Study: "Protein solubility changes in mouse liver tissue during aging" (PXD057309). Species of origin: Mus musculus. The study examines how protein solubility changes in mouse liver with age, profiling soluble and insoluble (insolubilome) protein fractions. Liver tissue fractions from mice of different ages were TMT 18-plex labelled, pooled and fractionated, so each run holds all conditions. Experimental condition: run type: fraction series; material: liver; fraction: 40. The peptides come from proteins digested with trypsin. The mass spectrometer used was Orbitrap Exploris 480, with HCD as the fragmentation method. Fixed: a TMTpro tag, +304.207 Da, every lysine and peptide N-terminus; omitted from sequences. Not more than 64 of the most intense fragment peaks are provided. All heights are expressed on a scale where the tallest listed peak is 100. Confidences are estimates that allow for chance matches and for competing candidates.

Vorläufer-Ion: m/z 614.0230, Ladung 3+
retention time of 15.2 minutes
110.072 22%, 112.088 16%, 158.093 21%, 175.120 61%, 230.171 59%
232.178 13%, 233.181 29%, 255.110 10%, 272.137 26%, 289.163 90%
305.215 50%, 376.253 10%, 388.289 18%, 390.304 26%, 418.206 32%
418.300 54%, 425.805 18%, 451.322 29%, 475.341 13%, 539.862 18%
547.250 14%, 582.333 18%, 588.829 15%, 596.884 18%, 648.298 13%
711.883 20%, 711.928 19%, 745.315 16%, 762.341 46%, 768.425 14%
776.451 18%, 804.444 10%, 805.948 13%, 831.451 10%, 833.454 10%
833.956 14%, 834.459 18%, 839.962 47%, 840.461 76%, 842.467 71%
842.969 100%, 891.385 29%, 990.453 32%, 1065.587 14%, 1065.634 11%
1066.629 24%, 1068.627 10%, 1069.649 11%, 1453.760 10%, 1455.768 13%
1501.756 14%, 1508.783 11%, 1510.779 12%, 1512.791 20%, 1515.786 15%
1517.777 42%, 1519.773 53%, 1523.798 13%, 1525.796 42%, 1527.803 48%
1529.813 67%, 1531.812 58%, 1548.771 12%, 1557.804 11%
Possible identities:
1. IKVENTEENR: 99%
Intensity explained: 37% | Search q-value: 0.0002 | From protein: Fructose-bisphosphate aldolase B (Aldob, Q91Y97) | Residues: 47-56 | Organism: Mus musculus
Peak annotations: 175.120 -> y1, 289.163 -> y2, 418.206 -> y3, 547.250 -> y4, 648.298 -> y5, 762.341 -> y6, 891.385 -> y7, 990.453 -> y8, 711.883 -> y9^2+, 418.300 -> b1, 425.805 -> b2^2+, 475.341 -> b3^2+, 539.862 -> b4^2+, 596.884 -> b5^2+, 711.928 -> b7^2+, 776.451 -> b8^2+, 158.093 -> y1-NH3, 272.137 -> y2-NH3, 745.315 -> y6-NH3, 390.304 -> a1, 112.088 -> immonium R-NH3, 305.215 -> intact tag